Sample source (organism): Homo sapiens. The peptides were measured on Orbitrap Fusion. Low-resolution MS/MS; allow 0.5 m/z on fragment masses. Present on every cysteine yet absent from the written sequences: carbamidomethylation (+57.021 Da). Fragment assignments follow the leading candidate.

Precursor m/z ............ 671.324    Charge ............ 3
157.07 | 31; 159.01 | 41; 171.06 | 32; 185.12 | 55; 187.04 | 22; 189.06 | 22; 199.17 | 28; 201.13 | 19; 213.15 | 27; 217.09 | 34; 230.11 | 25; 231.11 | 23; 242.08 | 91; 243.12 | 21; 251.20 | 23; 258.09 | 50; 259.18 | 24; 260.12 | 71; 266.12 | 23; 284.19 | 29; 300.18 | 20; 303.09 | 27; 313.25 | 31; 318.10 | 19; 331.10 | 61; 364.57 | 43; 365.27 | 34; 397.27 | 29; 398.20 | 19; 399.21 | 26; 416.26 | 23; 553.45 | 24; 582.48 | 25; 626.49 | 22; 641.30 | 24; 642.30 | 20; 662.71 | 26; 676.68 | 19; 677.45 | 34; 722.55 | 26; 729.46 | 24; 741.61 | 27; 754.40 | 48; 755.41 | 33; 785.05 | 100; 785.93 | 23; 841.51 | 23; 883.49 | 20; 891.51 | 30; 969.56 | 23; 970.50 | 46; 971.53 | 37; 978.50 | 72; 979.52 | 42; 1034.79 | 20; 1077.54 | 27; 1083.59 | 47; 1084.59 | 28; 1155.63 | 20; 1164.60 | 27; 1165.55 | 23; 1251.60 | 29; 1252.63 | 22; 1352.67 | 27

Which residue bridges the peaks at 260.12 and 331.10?
The gap is 70.98, which matches alanine (A), residue mass 71.04.

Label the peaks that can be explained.
199.17 (y3 2+); 242.08 (b3-H2O); 260.12 (b3); 266.12 (y2-H2O or b6 2+); 284.19 (y2); 303.09 (a4); 331.10 (b4); 397.27 (y3); 626.49 (y11 2+); 641.30 (y5); 741.61 (y13 2+); 754.40 (y6); 785.05 (y14 2+); 841.51 (y15 2+); 891.51 (y7); 978.50 (y8); 979.52 (y8 isotope); 1077.54 (y9); 1164.60 (y10); 1165.55 (y10 isotope); 1251.60 (y11); 1252.63 (y11 isotope); 1352.67 (y12)

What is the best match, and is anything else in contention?
GSDALSETSSVSHIEDLEK(+8)
Posterior probability: 0.99